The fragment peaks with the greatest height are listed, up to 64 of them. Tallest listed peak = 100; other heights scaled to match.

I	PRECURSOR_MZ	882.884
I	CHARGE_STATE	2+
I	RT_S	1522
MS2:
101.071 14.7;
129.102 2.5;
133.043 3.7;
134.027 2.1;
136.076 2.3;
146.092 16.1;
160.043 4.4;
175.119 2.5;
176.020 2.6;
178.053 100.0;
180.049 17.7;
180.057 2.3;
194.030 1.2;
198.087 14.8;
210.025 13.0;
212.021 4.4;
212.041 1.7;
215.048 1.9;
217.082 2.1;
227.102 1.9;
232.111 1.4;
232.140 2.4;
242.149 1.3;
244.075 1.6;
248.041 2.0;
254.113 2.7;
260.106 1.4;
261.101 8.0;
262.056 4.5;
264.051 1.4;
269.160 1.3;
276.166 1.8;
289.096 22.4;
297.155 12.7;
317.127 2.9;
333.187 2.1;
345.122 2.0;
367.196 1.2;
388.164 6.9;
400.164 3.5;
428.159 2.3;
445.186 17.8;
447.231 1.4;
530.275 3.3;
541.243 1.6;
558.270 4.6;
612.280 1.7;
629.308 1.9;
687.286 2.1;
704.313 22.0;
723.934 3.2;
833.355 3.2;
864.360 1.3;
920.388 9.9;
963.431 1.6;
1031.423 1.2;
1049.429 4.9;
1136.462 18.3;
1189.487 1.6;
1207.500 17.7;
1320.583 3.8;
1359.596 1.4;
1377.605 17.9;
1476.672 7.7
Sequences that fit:
1. (+57.02)-AC(+57.02)VGLASESEPC(+57.02)NTGR (prob. 0.85)
Mods: carbamidomethylation on the N-terminus, carbamidomethylation on C2 and carbamidomethylation on C12
Explained intensity: 48%
Residues whose order the peaks leave open: A1-C2, P11-C12
Annotated peaks: 101.071 [a1+], 133.043 [imm(C(cam))], 175.119 [y1+], 217.082 [int(SE)], 227.102 [int(EP)], 232.111 [int(C(+57.02)V-CO)], 232.140 [y2+], 242.149 [int(GLA)], 260.106 [int(C(+57.02)V)], 261.101 [a2+], 289.096 [b2+], 317.127 [int(C(+57.02)VG)], 333.187 [y3+], 388.164 [b3+], 445.186 [b4+], 447.231 [y4+], 530.275 [a5+], 558.270 [b5+], 629.308 [b6+], 687.286 [y6-NH3+], 704.313 [y6+], 833.355 [y7+], 920.388 [y8+], 1031.423 [y9-H2O+], 1049.429 [y9+], 1136.462 [y10+], 1189.487 [y11-H2O+], 1207.500 [y11+], 1320.583 [y12+], 1359.596 [y13-H2O+], 1377.605 [y13+], 1476.672 [y14+]

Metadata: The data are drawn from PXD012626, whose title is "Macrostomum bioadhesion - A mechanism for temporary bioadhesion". In terms of species, the sample is from Macrostomum lignano. Sample conditions: strain: DV1; material: adhesive footprints. Protease: trypsin. Run on Q Exactive, fragmented with HCD.